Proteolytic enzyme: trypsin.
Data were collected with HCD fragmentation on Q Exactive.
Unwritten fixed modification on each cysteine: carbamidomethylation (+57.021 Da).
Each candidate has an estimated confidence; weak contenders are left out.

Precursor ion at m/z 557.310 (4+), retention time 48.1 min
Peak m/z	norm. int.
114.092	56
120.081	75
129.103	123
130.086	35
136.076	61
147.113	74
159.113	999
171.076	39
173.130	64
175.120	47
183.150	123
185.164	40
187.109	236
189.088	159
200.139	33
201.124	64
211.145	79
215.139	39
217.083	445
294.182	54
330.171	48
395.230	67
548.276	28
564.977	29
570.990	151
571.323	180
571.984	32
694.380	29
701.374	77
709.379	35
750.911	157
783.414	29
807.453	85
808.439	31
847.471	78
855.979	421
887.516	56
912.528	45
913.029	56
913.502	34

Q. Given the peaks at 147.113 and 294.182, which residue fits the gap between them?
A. The match is phenylalanine (F): gap 147.069, residue mass 147.068.

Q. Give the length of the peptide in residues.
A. 19 residues long.

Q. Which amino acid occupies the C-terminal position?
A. It is lysine (K).

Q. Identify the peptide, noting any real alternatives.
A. SVSELPIVHRDWLNGKTFK
Match confidence: 99%

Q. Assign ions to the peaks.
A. 120.08: immonium F, 129.10: y1-H2O, 130.09: y1-NH3, 147.11: y1, 159.11: a2, 183.15: int LP-CO, 187.11: b2, 189.09: int SE-CO, 211.15: int LP, 217.08: int SE, 294.18: y2, 395.23: y3, 570.99: y14+++, 571.32: y14+++ isotope, 701.37: y11++, 750.91: y12++, 807.45: y13++, 847.47: y14-NH3++, 855.98: y14++, 912.53: y15++, 913.03: y15++ isotope

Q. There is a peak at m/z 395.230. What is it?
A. The ion y3 gives the peak at m/z 395.230; it corresponds to the last 3 residues (TFK), charge 1+.

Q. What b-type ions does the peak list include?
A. b2.

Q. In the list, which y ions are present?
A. y1, y2, y3, y11, y12, y13, y14 and y15.

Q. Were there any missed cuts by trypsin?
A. 2 altogether: after R10 and K16.